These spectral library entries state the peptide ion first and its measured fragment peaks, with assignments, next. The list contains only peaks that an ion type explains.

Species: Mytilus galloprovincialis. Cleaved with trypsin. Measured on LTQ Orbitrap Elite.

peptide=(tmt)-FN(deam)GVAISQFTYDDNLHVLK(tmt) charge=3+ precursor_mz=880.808
101.071(10) [imm(Q)] 110.071(59) [imm(H)] 120.081(41) [imm(F)] 136.075(31) [imm(Y)] 230.169(74) [cleaved tag] 376.275(34) [y1] 377.237(14) [b1] 489.359(73) [y2]
492.264(82) [b2] 588.425(43) [y3] 620.359(17) [a4] 648.355(36) [b4] 691.398(13) [a5] 719.392(100) [b5] 725.486(23) [y4] 832.476(55) [b6]
919.502(15) [b7] 1047.562(18) [b8]
P(correct): 0.99

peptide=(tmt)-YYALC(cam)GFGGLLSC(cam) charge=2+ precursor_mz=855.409
120.080(52) [imm(F)] 133.041(29) [imm(C(cam))] 179.047(53) [y1] 230.168(34) [cleaved tag] 266.078(25) [y2] 393.230(32) [b1] 556.291(27) [b2] 627.328(100) [b3]
740.405(34) [b4] 957.457(23) [b6]
P(correct): 0.99

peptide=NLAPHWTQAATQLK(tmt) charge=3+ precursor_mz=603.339
101.070(12) [imm(Q)] 110.071(26) [imm(H)] 159.092(7) [imm(W)] 200.140(76) [a2] 228.134(27) [b2] 230.170(72) [cleaved tag] 281.162(4) [b3-H2O] 282.144(4) [b3-NH3]
299.172(11) [b3] 306.156(10) [int(APH)] 376.276(100) [y1] 421.199(12) [int(PHW)] 489.360(68) [y2] 522.244(5) [int(PHWT)] 533.284(9) [b5] 553.253(2) [int(HWTQ)]
599.408(2) [y3-H2O] 600.393(18) [y3-NH3] 617.419(25) [y3] 650.303(8) [int(PHWTQ)] 691.363(4) [a6] 718.466(20) [y4] 719.361(5) [b6] 721.343(10) [int(PHWTQA)]
771.486(3) [y5-H2O] 820.407(7) [b7] 930.450(2) [b8-H2O] 948.464(6) [b8] 1019.497(2) [b9]
P(correct): 0.99